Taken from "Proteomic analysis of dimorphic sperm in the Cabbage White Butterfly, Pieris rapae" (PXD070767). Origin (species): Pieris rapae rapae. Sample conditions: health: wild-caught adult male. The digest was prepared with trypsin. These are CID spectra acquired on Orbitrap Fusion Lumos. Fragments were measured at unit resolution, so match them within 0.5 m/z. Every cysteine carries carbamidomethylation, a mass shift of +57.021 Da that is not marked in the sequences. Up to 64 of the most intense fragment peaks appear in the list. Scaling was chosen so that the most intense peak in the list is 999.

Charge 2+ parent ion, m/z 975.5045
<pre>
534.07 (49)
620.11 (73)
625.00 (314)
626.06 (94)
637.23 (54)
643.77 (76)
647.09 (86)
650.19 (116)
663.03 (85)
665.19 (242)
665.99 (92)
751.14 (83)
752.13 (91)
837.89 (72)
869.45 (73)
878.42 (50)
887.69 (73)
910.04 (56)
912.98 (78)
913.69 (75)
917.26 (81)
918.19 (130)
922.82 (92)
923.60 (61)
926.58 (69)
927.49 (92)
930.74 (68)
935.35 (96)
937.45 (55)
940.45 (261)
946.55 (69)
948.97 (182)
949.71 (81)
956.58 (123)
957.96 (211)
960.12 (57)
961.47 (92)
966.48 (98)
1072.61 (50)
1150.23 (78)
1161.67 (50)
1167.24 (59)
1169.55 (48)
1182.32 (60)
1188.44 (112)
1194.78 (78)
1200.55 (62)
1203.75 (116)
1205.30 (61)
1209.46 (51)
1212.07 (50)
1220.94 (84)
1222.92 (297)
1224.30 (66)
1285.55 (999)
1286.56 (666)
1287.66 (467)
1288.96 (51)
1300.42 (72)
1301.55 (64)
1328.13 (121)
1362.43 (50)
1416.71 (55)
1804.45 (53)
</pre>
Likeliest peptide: YLQEMPPNILTPTSFAK (0.90)
Modified residues: none
Formula: C90H140N20O26S
Calculated monoisotopic mass: 1948.9968 Da
Mass error: -1.2 ppm
Matched intensity: 37%
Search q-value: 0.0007
Precursor neutral mass: 1948.994 Da
Order taken from the database: Y1-E4, P7-L10, P12-K17
Fragment assignments: 534.07 b4 | 637.23 a5 | 647.09 b5-H2O | 650.19 y6 | 665.19 b5 | 665.99 b5 iso1 | 751.14 y7 | 966.48 parent-H2O++ | 1182.32 b10-NH3 | 1188.44 y11 | 1285.55 y12 | 1286.56 y12 iso1 | 1300.42 b11 | 1301.55 b11 iso1 | 1416.71 y13